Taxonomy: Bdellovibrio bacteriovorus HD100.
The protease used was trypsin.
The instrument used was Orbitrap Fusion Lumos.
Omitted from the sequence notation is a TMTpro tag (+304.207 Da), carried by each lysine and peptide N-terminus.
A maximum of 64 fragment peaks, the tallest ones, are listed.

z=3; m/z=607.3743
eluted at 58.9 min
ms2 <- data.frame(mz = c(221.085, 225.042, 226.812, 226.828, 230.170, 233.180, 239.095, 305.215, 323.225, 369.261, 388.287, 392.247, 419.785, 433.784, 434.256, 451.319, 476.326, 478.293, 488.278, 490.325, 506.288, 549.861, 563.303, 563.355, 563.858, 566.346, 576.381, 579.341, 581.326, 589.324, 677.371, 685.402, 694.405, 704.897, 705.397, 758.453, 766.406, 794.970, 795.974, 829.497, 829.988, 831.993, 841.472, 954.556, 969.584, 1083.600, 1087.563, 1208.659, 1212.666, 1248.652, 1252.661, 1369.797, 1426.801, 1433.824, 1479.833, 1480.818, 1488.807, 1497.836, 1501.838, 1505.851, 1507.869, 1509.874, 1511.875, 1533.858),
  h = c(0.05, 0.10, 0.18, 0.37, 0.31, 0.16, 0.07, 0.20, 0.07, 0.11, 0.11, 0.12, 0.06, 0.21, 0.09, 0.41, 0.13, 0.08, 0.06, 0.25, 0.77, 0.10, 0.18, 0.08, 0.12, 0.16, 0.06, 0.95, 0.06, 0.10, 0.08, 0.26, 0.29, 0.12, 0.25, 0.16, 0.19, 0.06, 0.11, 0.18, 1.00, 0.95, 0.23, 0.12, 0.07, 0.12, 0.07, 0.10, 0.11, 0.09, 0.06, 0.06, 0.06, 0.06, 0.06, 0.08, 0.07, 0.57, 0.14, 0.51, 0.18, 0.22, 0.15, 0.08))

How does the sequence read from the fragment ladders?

At charge 3+, a precursor m/z of 607.3743 gives a neutral mass of 1819.101 Da.

The y series is read from the C-terminus and starts from water plus a proton (19.018):
y1 451.319: +432.301 = K(+304.21)
y2 566.346: +115.027 = D
y3 694.405: +128.059 = Q
y4 841.472: +147.067 = F
y5 954.556: +113.084 = L/I
y6 1083.600: +129.044 = E
Last y ion to whole peptide (MH+): 736.51 = K(+304.21) with the terminal +304.21

The match is KELFQDK (calculated mass 1819.103 Da). The masses do not tell L from I, so that choice is not read from the ladders.

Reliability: 0.99
Ions assigned: 451.319: y1, 566.346: y2, 694.405: y3, 841.472: y4, 954.556: y5, 1083.600: y6, 369.261: b1++, 433.784: b2++, 490.325: b3++, 563.858: b4++, 1369.797: b6, 685.402: b6++, 305.215: cleaved tag